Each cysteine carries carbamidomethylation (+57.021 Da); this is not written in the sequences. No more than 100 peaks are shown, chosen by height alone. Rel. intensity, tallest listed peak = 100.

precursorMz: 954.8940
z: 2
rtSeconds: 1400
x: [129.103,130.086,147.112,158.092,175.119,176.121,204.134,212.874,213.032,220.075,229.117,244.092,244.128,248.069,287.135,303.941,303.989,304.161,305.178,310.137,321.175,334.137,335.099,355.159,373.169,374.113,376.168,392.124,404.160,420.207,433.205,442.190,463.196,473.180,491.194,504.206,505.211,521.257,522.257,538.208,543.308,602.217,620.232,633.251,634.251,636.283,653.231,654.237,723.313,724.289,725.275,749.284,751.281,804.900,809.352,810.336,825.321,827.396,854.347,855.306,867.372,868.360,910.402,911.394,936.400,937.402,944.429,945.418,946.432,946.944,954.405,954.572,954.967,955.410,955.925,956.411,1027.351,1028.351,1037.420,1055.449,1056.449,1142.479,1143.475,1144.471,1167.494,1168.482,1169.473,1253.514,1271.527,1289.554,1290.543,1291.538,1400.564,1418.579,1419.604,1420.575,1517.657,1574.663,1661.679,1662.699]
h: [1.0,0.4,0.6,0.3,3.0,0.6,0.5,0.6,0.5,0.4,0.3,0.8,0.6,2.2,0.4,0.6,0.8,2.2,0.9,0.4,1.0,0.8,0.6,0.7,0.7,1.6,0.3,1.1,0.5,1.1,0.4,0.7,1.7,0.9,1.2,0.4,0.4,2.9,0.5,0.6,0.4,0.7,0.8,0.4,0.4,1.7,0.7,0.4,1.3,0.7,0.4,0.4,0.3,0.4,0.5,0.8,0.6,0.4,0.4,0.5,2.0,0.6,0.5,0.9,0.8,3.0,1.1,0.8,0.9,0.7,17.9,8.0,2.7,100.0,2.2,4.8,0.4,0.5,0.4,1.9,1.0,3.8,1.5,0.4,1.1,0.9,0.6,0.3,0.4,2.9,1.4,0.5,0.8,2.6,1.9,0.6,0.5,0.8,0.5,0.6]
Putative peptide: SCSGVEFSTSGSSN[Deamidated]TDTGK
Posterior probability: 99%
Chemical formula: C74H117N21O36S
Monoisotopic mass: 1907.7691 Da
Mass error: +2.3 ppm
Cleavages seen: 16 of 18
Protein: Non-selective voltage-gated ion channel VDAC2 (VDAC2, P45880)
Residues: 46-64
Organism: Homo sapiens
Measured neutral mass: 1907.773 Da
Explained peaks: 129.103 = y1-18; 130.086 = y1-17; 147.112 = y1; 204.134 = y2; 220.075 = a2; 229.117 = VE internal; 244.128 = SGV internal; 248.069 = b2; 305.178 = y3; 335.099 = b3; 373.169 = SGVE internal; 374.113 = b4-18; 392.124 = b4; 404.160 = CSGV internal; 420.207 = y4; 433.205 = GVEF internal; 463.196 = a5; 473.180 = b5-18; 491.194 = b5; 521.257 = y5; 522.257 = y5 isotope; 602.217 = b6-18; 620.232 = b6; 636.283 = y6; 723.313 = y7; 749.284 = b7-18; 810.336 = y8; 854.347 = b8; 867.372 = y9; 936.400 = y10-18; 1037.420 = y11-18; 1055.449 = y11; 1056.449 = y11 isotope; 1142.479 = y12; 1143.475 = y12 isotope; 1144.471 = y12 2nd isotope; 1271.527 = y13-18; 1289.554 = y13; 1400.564 = y14-18; 1418.579 = y14; 1517.657 = y15; 1574.663 = y16; 1661.679 = y17

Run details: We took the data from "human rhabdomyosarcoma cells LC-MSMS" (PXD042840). Species: Homo sapiens. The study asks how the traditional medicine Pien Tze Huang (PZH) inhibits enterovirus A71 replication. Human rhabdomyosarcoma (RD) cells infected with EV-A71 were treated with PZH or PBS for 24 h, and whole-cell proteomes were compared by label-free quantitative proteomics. Cleavage enzyme: trypsin. Acquisition: HCD on Q Exactive HF.